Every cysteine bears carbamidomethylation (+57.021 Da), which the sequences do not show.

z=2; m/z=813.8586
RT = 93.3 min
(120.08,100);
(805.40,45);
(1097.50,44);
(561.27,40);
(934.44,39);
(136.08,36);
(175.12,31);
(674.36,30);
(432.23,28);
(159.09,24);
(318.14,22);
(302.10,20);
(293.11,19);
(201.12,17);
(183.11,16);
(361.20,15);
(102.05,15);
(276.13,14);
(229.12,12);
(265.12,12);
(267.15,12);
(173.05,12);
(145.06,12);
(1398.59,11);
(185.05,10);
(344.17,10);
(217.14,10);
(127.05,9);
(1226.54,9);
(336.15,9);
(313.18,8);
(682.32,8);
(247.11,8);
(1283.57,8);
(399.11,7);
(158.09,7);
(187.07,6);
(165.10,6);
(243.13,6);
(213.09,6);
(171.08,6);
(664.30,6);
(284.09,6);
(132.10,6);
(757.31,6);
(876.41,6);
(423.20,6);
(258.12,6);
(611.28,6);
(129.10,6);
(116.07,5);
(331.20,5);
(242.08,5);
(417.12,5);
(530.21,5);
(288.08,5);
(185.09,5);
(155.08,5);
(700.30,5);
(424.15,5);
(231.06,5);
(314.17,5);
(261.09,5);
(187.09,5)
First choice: LDN[Deamidated]GEYEMIEAWR
Estimated probability: 0.99
Alternatives: none close
Molecular formula: C71H103N17O25S; Explained intensity: 64%; Bond coverage: 12 of 12; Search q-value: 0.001; Source protein: glutamate dehydrogenase [NAD(P)(+)] (bma-gdh-1.1, A0A0K0JSW1); Location: 109-121; Observed mass: 1625.703 Da; Order not fixed by the main ion series: none
Labelled peaks:
  805.40 y6
  1097.50 y8
  561.27 y4
  934.44 y7
  136.08 imm. Y
  175.12 y1
  674.36 y5
  432.23 y3
  159.09 imm. W
  302.10 int N[Deamidated]GE
  293.11 int EY
  201.12 a2
  361.20 y2
  102.05 imm. E
  229.12 b2
  265.12 int EY-CO
  173.05 int N[Deamidated]G
  145.06 int N[Deamidated]G-CO
  1398.59 y11
  344.17 y2-NH3
  1226.54 y9
  1283.57 y10
  158.09 y1-NH3
  187.07 int GE
  243.13 int IE
  284.09 int N[Deamidated]GE-H2O
  757.31 y12^2
  258.12 int AW
  417.12 int DN[Deamidated]GE
  530.21 b5
  288.08 int DN[Deamidated]G
  424.15 int YEM
  231.06 int DN[Deamidated]
  314.17 int IEA
  261.09 int EM

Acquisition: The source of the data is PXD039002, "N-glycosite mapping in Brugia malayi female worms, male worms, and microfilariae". Source organism: Brugia malayi. The sample: material: microfilariae; time: microfilariae; treatment: PNGase F deglycosylation in 18O water; extract: total tryptic peptides (no enrichment). The proteins had been digested by trypsin. The instrument was Q Exactive, and the fragmentation method was HCD.